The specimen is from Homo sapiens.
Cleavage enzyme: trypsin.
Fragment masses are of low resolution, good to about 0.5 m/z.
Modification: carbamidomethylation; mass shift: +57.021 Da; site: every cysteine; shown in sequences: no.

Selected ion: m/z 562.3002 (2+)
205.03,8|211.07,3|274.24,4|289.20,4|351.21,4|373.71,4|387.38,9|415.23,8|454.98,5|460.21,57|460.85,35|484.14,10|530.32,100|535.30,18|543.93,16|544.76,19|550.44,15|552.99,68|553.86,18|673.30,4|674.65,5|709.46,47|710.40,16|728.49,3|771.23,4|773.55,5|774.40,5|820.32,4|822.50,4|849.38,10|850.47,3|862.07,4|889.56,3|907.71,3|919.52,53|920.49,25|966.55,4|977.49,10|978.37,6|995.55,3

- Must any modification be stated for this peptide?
  Yes. Modification entry: oxidation on M2.

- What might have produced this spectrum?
  GM[Oxidation]PLPHAEKK [99%]

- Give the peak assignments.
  [(205.03, "b2+"), (274.24, "a3+"), (415.23, "b4+"), (460.21, "y8++"), (552.99, "prec-H2O++"), (709.46, "y6+"), (710.40, "y6+ iso1"), (822.50, "y7+"), (849.38, "b8+"), (850.47, "b8+ iso1"), (919.52, "y8+"), (920.49, "y8+ iso1"), (977.49, "b9+"), (978.37, "b9+ iso1")]